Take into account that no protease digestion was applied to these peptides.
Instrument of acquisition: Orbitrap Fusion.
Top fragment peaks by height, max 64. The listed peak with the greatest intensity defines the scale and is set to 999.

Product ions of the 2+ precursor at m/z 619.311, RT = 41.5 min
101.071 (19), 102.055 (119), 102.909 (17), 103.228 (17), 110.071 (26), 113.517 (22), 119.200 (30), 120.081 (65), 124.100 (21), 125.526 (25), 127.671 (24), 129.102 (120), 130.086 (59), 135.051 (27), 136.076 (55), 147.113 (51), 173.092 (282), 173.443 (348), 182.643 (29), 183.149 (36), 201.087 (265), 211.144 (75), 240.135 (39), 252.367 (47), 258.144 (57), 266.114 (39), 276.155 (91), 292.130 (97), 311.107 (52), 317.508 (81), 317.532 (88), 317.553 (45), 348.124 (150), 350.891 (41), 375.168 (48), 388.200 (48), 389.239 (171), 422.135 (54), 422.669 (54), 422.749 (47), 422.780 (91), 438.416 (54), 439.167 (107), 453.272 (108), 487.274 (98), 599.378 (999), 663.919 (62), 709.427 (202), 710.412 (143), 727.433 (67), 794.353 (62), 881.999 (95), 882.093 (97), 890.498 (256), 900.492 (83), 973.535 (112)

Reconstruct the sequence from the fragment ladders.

A precursor at m/z 619.311 with charge 2+ means a neutral mass of 1236.607 Da.

Here is the y series, read from the C-terminus and starting from water plus a proton (19.018):
y1 147.113: +128.095 = K
y2 276.155: +129.042 = E
y3 389.239: +113.084 = L/I
y5 599.378: +210.139 = tentatively L/I + P, order unknown
y6 727.433: +128.055 = Q
y7 890.498: +163.065 = Y
Between the last y ion and the whole peptide (MH+): 347.12 = a gap, left open

Starting from a proton (1.007), the b series reads from the N-terminus:
b2 201.087: +200.080 = tentatively A + E, or C + P, order unknown
b3 348.124: +147.037 = M(+15.99)

The steps fix <gap 200.080>M(+15.99)YQ<gap 210.139>LEK, where a mass stands for residues that they leave open. L stands for leucine or isoleucine, which have the same mass.

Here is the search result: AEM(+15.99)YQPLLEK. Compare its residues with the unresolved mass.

- AE: calculated 200.080, observed 200.080
- PL: calculated 210.137, observed 210.139
Calculated mass 1236.606 Da; observed 1236.607 Da.

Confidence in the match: very high
Peak labels: 101.071 [imm. Q]; 102.055 [imm. E]; 129.102 [y1-H2O]; 130.086 [y1-NH3]; 136.076 [imm. Y]; 147.113 [y1]; 173.092 [a2]; 183.149 [internal-PL-CO]; 201.087 [b2]; 211.144 [internal-PL]; 258.144 [y2-H2O]; 276.155 [y2]; 292.130 [internal-YQ]; 311.107 [internal-M(+15.99)Y]; 348.124 [b3]; 389.239 [y3]; 439.167 [internal-M(+15.99)YQ]; 453.272 [internal-PLLE]; 599.378 [y5]; 709.427 [y6-H2O]; 710.412 [y6-NH3]; 727.433 [y6]; 890.498 [y7]; 973.535 [y8-CH4SO]